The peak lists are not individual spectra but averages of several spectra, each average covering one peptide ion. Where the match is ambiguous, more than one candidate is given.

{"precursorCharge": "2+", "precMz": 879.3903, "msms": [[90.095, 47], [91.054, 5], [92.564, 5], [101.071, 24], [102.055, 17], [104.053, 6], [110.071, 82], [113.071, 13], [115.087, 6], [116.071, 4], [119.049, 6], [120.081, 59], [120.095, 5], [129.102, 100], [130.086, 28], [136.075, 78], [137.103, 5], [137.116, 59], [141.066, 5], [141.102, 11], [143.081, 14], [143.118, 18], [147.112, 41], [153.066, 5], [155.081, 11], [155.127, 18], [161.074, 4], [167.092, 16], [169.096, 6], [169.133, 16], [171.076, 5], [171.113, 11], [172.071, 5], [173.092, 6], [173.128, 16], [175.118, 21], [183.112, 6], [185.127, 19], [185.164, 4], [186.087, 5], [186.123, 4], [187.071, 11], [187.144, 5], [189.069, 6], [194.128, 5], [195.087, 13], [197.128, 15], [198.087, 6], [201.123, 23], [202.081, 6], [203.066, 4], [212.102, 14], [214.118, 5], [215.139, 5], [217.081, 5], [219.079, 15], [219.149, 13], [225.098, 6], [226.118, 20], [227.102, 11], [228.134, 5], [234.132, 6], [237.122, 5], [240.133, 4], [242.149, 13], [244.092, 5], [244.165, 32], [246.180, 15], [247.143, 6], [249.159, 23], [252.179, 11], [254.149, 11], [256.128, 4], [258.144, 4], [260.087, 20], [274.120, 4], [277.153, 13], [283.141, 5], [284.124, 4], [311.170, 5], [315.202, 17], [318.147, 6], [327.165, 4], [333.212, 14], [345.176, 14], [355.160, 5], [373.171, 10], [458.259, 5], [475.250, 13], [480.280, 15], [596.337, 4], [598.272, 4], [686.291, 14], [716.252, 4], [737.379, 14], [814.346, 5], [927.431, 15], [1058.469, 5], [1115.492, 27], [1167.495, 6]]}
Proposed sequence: VFGN[Deamidated]SHGMLQGYCSTR [good, 90%]
Modifications: deamidation on N4
Calculated monoisotopic mass: 1756.7661 Da
Source protein: Metalloprotease PmbA (pmbA, P0AFK0)
Protein positions: 171-186
Protein's organism: Escherichia coli
Order not shown by the fragments: V1-F2, G3-H6, G11-T15
Labelled peaks:
  110.071 imm. H
  136.075 imm. Y
  120.081 imm. F
  1115.492 y10
  101.071 imm. Q
  175.118 y1
  260.087 internal-GN[Deamidated]S
  927.431 y8
  686.291 y6
  219.149 a2
  104.053 imm. M
  247.143 b2
  1058.469 y9
  814.346 y7

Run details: Species: Escherichia coli. The fragments were produced by HCD.